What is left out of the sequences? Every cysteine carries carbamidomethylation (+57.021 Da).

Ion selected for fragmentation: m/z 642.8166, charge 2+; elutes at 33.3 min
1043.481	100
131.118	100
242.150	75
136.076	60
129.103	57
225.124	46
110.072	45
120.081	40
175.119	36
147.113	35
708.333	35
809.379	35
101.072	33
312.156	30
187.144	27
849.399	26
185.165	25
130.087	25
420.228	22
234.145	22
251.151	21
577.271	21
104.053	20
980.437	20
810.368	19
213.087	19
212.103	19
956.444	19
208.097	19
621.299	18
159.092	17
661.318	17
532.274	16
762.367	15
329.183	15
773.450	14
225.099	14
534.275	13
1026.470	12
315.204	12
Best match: IQSFTSSNWSK
Probability: 99%
PTMs: none
Chemical formula: C57H85N15O19
Calculated mass: 1283.6146 Da
Precursor mass error: +3.1 ppm
Intensity explained: 53%
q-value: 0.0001
Measured neutral mass: 1283.619 Da
Order not fixed by the main ion series: I1-Q2, S7-N8
Peak assignments: imm Q (101.072), imm F (120.081), y1-H2O (129.103), y1-NH3 (130.087), y1 (147.113), imm W (159.092), b2-NH3 (225.124), y2 (234.145), b2 (242.150), b3-NH3 (312.156), b3 (329.183), y3 (420.228), y10-H2O^2 (577.271), y5 (621.299), y6 (708.333), y7 (809.379), y8 (956.444), y9 (1043.481)

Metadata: Protease: trypsin. Acquired with HCD fragmentation.